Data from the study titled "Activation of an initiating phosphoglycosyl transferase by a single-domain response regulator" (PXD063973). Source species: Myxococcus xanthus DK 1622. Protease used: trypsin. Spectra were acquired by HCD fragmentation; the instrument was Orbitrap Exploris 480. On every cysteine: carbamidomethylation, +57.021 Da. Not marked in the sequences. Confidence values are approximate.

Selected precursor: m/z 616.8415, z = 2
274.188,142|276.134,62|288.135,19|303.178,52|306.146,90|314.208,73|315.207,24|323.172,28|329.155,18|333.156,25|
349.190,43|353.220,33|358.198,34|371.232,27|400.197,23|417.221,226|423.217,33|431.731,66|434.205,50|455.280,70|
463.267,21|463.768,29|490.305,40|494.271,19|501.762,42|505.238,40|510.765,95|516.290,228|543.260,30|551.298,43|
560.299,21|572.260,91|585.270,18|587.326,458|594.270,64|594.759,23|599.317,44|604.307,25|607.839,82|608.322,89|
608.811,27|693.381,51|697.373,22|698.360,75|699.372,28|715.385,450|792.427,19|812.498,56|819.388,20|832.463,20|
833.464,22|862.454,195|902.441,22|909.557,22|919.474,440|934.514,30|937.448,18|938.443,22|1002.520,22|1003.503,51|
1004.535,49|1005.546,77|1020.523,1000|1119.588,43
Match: LVTGFQAVNQR, 0.99
Modifications: none | Elemental formula: C54H89N17O16 | Monoisotopic mass: 1231.6673 Da | Explained intensity: 75% | Protein match: 3-hydroxyacyl-CoA dehydrogenase (MXAN_5136, Q1D233) | Residues: 555-565 | Organism: Myxococcus xanthus
Interpreted peaks:
y2 303.178
y3 417.221
y4 516.290
y5 587.326
y6 715.385
y6^2 358.198
y7 862.454
y7^2 431.731
y8 919.474
y9 1020.523
y9^2 510.765
y10 1119.588
y10^2 560.299
b3 314.208
b4 371.232
y3-NH3 400.197
y6-NH3 698.360
y7-NH3^2 423.217
y8-NH3 902.441
y9-H2O 1002.520
y9-NH3 1003.503
y9-H2O^2 501.762
y10-H2O^2 551.298
b4-H2O 353.220
prec-H2O^2 607.839
int FQ 276.134
int TGF-H2O 288.135
int TGF 306.146
int GFQ 333.156
int TGFQ 434.205
Probably co-isolated: VPAQM[Oxidation]PPEAPPELVAKR (3+, m/z 616.00): b5 543.260, y7 812.498, y8 909.557, b9 937.448